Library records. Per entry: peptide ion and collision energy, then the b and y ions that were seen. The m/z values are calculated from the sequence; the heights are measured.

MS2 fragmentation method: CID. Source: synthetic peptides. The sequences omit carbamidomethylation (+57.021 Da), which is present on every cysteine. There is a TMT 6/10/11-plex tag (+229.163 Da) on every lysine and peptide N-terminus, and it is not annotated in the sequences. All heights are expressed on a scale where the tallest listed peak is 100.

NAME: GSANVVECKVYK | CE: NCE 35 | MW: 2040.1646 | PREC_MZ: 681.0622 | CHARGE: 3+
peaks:
287.192 (4%) <b1>
374.224 (8%) <b2>
376.276 (31%) <y1>
445.261 (8%) <b3>
498.336 (15%) <y4++>
539.339 (54%) <y2>
559.304 (35%) <b4>
578.352 (100%) <y5++>
638.407 (73%) <y3>
642.873 (23%) <y6++>
658.372 (31%) <b5>
692.407 (15%) <y7++>
702.389 (38%) <b9++>
741.941 (12%) <y8++>
751.924 (69%) <b10++>
757.441 (31%) <b6>
798.963 (19%) <y9++>
833.455 (46%) <b11++>
834.481 (19%) <y10++>
877.997 (19%) <y11++>
886.483 (42%) <b7>
995.665 (8%) <y4>
1046.514 (4%) <b8>
1155.696 (8%) <y5>
1284.739 (8%) <y6>
1383.807 (4%) <y7>
//

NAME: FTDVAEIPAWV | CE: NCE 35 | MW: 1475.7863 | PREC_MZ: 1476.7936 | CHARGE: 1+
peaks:
593.313 (13%) <b3>
692.382 (8%) <b4>
763.419 (11%) <b5>
892.461 (59%) <b6>
1005.545 (100%) <b7>
1102.598 (2%) <b8>
1173.635 (9%) <b9>
1359.715 (11%) <b10>
//

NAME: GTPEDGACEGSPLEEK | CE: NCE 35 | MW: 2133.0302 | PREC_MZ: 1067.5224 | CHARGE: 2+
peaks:
376.276 (9%) <y1>
388.239 (14%) <b2>
505.318 (13%) <y2>
614.335 (11%) <b4>
634.361 (8%) <y3>
729.362 (100%) <b5>
747.445 (2%) <y4>
786.383 (3%) <b6>
844.498 (34%) <y5>
857.420 (5%) <b7>
873.906 (3%) <y14++>
924.430 (1%) <y15++>
931.530 (8%) <y6>
988.551 (35%) <y7>
1017.451 (7%) <b8>
1117.594 (6%) <y8>
1146.494 (18%) <b9>
1203.515 (4%) <b10>
1277.625 (8%) <y9>
1290.547 (14%) <b11>
1348.662 (2%) <y10>
1387.600 (4%) <b12>
1405.683 (86%) <y11>
1500.684 (4%) <b13>
1520.710 (9%) <y12>
1629.726 (8%) <b14>
1746.805 (12%) <y14>
1758.769 (7%) <b15>
//

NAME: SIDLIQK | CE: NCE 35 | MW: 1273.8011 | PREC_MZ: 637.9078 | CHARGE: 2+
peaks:
317.202 (12%) <b1>
376.276 (20%) <y1>
430.286 (10%) <b2>
504.334 (30%) <y2>
545.313 (100%) <b3>
617.418 (19%) <y3>
658.397 (22%) <b4>
730.502 (85%) <y4>
771.481 (27%) <b5>
845.529 (21%) <y5>
899.540 (16%) <b6>
958.613 (12%) <y6>
//